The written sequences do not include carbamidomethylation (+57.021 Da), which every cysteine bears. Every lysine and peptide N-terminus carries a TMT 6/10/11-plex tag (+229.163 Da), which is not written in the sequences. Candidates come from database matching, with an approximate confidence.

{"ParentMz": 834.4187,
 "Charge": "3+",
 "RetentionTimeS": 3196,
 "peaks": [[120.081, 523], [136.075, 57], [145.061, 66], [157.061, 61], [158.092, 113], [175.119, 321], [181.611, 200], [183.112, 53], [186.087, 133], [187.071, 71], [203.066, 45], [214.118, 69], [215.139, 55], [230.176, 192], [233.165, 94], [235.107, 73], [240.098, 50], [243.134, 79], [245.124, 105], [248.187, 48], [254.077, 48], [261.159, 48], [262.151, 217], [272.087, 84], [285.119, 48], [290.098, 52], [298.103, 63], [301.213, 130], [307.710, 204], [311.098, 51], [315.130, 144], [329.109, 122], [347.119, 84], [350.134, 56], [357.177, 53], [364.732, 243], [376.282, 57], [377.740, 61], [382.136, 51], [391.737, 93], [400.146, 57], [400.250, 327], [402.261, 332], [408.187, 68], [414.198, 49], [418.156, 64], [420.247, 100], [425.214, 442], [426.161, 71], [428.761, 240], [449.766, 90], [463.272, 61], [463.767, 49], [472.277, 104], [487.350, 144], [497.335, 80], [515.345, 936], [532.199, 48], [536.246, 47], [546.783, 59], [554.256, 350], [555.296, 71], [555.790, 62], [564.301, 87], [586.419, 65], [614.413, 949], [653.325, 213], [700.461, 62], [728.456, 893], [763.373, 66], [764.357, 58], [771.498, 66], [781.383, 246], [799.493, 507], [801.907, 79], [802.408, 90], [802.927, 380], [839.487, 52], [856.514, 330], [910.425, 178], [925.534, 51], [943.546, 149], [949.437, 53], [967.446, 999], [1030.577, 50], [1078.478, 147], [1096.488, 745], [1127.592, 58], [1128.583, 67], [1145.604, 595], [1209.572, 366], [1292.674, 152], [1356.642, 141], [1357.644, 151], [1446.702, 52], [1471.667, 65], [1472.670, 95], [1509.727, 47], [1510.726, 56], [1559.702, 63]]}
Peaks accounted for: 120.081 -> Imm-F; 136.075 -> Imm-Y; 145.061 -> internal GS; 158.092 -> y1-NH3; 175.119 -> y1; 186.087 -> internal NA; 187.071 -> internal EG; 203.066 -> internal SD; 214.118 -> internal VN; 215.139 -> internal TI; 233.165 -> internal FL-CO; 243.134 -> internal LE; 245.124 -> y2-NH3; 261.159 -> internal FL; 262.151 -> y2; 272.087 -> internal SSD-H2O; 290.098 -> internal SSD; 315.130 -> internal GEQ; 347.119 -> internal GSSD; 350.134 -> internal SDF; 357.177 -> internal EQV; 408.187 -> y3-NH3; 414.198 -> internal GEQV; 425.214 -> y3; 536.246 -> y4-H2O; 554.256 -> y4; 614.413 -> b4; 653.325 -> y5; 728.456 -> b5; 763.373 -> y6-H2O; 764.357 -> y6-NH3; 781.383 -> y6; 799.493 -> b6; 839.487 -> b7-NH3; 856.514 -> b7; 910.425 -> y7; 925.534 -> b8-H2O; 943.546 -> b8; 949.437 -> y8-H2O; 967.446 -> y8; 1030.577 -> b9; 1078.478 -> y9-H2O; 1096.488 -> y9; 1127.592 -> b10-H2O; 1128.583 -> b10-NH3; 1145.604 -> b10; 1209.572 -> y10; 1292.674 -> b11; 1356.642 -> y11; 1357.644 -> y11+i; 1471.667 -> y12; 1472.670 -> y12+i
Top candidate: ATIVNAGSSDFLEGEQVEYSR
Conf.: secure, 99%
Not ruled out: -
Modifications: only the fixed ones; Theoretical neutral mass: 2500.2285 Da; Precursor mass error: +2.3 ppm; Cleavages seen: 17 of 20; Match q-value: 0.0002; Source protein: DNA-directed RNA polymerase subunit beta' (rpoC, P0A8T8); Protein positions: 1264-1284; Organism: Escherichia coli; Observed mass: 2500.234 Da

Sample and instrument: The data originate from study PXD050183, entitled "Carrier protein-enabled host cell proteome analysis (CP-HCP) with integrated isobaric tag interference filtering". The sample was obtained from Escherichia coli. Recorded for this sample: strain: DH5-alpha; material: cell lysate digest; medium: LB broth. Digestion of the proteins employed trypsin. How were the spectra acquired? On Orbitrap Fusion, using HCD.